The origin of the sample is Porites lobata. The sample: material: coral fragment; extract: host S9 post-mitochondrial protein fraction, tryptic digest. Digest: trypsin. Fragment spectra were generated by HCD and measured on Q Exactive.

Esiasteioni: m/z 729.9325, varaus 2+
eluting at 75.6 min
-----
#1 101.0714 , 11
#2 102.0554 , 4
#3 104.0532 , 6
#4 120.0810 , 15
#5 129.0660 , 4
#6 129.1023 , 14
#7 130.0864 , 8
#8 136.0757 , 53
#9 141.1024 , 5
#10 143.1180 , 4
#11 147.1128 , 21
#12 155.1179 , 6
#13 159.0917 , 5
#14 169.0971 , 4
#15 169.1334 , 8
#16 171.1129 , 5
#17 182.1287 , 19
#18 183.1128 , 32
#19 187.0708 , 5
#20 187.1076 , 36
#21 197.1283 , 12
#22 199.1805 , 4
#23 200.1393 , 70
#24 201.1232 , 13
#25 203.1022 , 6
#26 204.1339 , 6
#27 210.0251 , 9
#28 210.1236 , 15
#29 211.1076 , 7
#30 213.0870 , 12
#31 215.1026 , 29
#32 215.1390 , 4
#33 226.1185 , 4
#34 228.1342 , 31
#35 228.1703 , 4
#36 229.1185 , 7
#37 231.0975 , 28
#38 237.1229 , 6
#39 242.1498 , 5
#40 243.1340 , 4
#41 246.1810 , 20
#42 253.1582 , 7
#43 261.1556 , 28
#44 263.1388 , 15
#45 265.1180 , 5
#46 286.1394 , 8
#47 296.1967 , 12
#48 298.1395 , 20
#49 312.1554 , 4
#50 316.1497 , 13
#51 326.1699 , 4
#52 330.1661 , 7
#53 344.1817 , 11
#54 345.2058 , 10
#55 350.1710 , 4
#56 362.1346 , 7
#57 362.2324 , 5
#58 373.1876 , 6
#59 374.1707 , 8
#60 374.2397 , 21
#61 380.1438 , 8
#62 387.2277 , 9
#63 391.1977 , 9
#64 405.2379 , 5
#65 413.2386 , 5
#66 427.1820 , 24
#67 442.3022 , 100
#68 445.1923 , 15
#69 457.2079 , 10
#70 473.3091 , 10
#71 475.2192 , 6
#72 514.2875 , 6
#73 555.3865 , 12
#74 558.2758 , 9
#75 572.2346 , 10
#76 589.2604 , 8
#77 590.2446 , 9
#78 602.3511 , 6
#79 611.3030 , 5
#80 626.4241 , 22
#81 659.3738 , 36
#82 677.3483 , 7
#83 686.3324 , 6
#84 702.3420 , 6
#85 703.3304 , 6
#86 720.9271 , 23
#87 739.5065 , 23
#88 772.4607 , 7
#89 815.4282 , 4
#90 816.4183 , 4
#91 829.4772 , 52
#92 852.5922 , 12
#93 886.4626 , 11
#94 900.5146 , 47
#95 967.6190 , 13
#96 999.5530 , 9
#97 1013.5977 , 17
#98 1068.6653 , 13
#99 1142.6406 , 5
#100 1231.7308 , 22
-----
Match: QVYTDLLAIPVVK
Probability: 0.99
Mods: none
Molecular formula: C69H115N15O19
Mass error: +0.7 ppm
Explained intensity: 50%
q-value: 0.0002
Protein: Glutamate--tRNA ligase (PLOB_00027242, A0ABN8NSF3)
Precursor neutral mass: 1457.850 Da
Residues whose order the peaks leave open: Q1-V2, P10-V11
Peak annotations: 147.11: y1 | 246.18: y2 | 442.30: y4 | 555.39: y5 | 626.42: y6 | 739.51: y7 | 852.59: y8 | 967.62: y9 | 1068.67: y10 | 1231.73: y11 | 228.13: b2 | 391.20: b3 | 129.10: y1-H2O | 130.09: y1-NH3 | 228.17: y2-H2O | 210.12: b2-H2O | 211.11: b2-NH3 | 373.19: b3-H2O | 374.17: b3-NH3 | 475.22: b4-NH3 | 589.26: b5-H2O | 590.24: b5-NH3 | 702.34: b6-H2O | 703.33: b6-NH3 | 815.43: b7-H2O | 816.42: b7-NH3 | 886.46: b8-H2O | 999.55: b9-H2O | 101.07: a1 | 200.14: a2 | 720.93: parent-H2O++ | 169.13: PV-CO internal | 197.13: PV internal | 201.12: DL-CO internal | 229.12: DL internal | 237.12: YT-CO internal | 263.14: VY internal | 265.12: YT internal | 296.20: PVV internal | 312.16: TDL-H2O internal | 330.17: TDL internal | 362.13: YTD-H2O internal | 380.14: YTD internal | 413.24: DLLA internal | 136.08: imm(Y)
Likely interfering peptide: DVTELAGIGEVLGGK/2 at m/z 729.40, with 204.13: y2 | 215.10: b2 | 261.16: y3 | 316.15: b3 | 374.24: y4 | 445.19: b4 | 473.31: y5 | 558.28: b5 | 602.35: y6 | 659.37: y7 | 686.33: b7 | 772.46: y8 | 829.48: y9 | 900.51: y10 | 1013.60: y11 | 1142.64: y12